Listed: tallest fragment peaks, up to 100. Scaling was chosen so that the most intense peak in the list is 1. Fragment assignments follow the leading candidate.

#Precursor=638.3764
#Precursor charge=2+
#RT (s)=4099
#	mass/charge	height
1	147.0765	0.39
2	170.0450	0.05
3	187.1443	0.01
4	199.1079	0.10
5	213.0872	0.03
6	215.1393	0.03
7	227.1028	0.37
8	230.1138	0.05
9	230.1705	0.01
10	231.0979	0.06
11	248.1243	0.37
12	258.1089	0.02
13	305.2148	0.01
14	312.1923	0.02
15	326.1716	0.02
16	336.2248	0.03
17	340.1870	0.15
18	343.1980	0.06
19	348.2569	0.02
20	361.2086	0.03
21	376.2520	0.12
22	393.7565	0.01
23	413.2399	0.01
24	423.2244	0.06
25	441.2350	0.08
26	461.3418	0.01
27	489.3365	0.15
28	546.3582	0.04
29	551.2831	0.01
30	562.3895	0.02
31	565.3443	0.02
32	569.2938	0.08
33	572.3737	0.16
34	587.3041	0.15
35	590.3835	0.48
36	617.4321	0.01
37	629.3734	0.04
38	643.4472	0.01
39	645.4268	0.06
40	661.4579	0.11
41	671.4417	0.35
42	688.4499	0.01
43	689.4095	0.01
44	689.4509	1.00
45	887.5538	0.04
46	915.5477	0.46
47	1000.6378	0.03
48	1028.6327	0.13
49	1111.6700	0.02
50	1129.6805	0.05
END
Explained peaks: y(1)+ +Q 147.0765 | y(2)+ +T 248.1243 | y(3)+ +L 361.2086 | y(5)+ +PE 587.3041 | b(1)+ +(tmtpro)-A 376.2520 | b(2)+ +L 489.3365 | b(3)+ +T 590.3835 | b(4)+ +V 689.4509 | b(6)+ +PE 915.5477 | b(7)+ +L 1028.6327 | b(8)+ +T 1129.6805 | y(2)-H2O+ 230.1138 | y(2)-NH3+ 231.0979 | y(3)-H2O+ 343.1980 | y(5)-H2O+ 569.2938 | b(3)-H2O+ 572.3737 | b(4)-H2O+ 671.4417 | b(8)-H2O+ 1111.6700 | a(1)+ 348.2569 | a(2)+ 461.3418 | a(3)+ 562.3895 | a(4)+ 661.4579 | a(6)+ 887.5538 | a(7)+ 1000.6378 | precursor-H2O++ 629.3734 | int. LT-CO 187.1443 | int. PE-CO 199.1079 | int. LT 215.1393 | int. PE 227.1028 | int. VPE 326.1716 | int. PEL 340.1870 | int. PELT 441.2350 | whole tag 305.2148
Suggested sequence: (tmtpro)-ALTVPELTQ
Probability correct: 99%
Molecular formula: C51[13C]7H99N11[15N]2O18; Cleavages seen: 7 of 8; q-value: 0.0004; Residues whose order the peaks leave open: P5-E6

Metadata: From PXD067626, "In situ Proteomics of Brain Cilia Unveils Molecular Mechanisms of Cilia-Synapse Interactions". Sample source (organism): Mus musculus. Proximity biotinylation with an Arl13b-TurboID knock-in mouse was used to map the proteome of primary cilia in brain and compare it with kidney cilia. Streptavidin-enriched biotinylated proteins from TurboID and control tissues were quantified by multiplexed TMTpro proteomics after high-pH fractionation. Sample conditions: extract: streptavidin-enriched biotinylated proteins; fraction: fraction 5. Proteins were proteolysed with trypsin. The data were collected using HCD fragmentation.